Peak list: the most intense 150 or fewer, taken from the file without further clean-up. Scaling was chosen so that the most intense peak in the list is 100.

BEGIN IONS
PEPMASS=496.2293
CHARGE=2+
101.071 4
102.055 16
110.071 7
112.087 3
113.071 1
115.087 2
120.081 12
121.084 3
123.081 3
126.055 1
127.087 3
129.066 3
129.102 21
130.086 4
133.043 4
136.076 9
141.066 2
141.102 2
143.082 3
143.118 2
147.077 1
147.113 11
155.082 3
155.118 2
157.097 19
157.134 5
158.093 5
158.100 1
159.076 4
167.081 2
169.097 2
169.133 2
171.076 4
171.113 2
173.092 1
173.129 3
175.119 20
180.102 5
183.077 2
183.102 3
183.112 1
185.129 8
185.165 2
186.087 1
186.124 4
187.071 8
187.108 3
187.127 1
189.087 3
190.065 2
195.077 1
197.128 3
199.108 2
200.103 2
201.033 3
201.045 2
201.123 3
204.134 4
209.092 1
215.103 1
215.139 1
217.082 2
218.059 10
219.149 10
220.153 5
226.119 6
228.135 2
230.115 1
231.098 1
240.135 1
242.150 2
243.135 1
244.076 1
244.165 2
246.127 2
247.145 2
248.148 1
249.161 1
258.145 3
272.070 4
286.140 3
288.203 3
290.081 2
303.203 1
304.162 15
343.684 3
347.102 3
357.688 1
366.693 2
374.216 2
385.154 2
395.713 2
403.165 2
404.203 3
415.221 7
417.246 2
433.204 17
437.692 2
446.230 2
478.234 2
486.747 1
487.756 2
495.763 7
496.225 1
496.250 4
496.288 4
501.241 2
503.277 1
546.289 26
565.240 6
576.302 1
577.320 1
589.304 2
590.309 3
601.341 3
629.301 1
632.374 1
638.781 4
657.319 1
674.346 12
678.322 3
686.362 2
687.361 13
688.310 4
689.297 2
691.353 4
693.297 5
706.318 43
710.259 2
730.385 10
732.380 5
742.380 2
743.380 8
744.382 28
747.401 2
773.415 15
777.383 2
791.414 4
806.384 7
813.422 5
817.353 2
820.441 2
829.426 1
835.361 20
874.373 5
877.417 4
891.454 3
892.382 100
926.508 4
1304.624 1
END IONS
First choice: VGEC[Carbamidomethyl]LEER
Certainty: firm
Alternatives: none
Calculated mass: 990.4440 Da | Cleavages seen: 7 of 7
Peak identities: 892.38 [y7], 706.32 [y5], 546.29 [y4], 129.10 [a2], 835.36 [y6], 175.12 [y1], 157.10 [b2], 433.20 [y3], 102.06 [immonium E], 304.16 [y2], 187.07 [int GE], 874.37 [y7-18], 158.09 [y1-17], 133.04 [immonium C(cam)], 159.08 [int GE-28], 272.07 [int EC[Carbamidomethyl]-18], 286.14 [b3], 347.10 [int GEC[Carbamidomethyl]], 258.15 [a3], 112.09 [immonium R-17], 437.69 [y7-18^2], 689.30 [y5-17], 403.17 [int EC[Carbamidomethyl]L], 290.08 [int EC[Carbamidomethyl]], 385.15 [int EC[Carbamidomethyl]L-18], 243.14 [int LE], 215.14 [int LE-28], 158.10 [b2 13C]

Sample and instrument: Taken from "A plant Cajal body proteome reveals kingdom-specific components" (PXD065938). The sample comes from Nicotiana benthamiana. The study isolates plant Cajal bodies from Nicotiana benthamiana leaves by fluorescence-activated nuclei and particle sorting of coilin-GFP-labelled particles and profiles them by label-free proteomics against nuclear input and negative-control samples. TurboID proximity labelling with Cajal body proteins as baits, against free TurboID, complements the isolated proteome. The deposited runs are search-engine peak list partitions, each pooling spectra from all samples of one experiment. Sample details: material: leaf nuclear fractions and isolated Cajal bodies; extract: fluorescence-activated sorted nuclei and particles, crosslink reversed; method: label-free, Orbitrap Exploris 480, top20 HCD; pooled peak list. The enzyme used for digestion was trypsin. Fragment peaks have been charge-reduced to 1+ wherever their charge could be determined.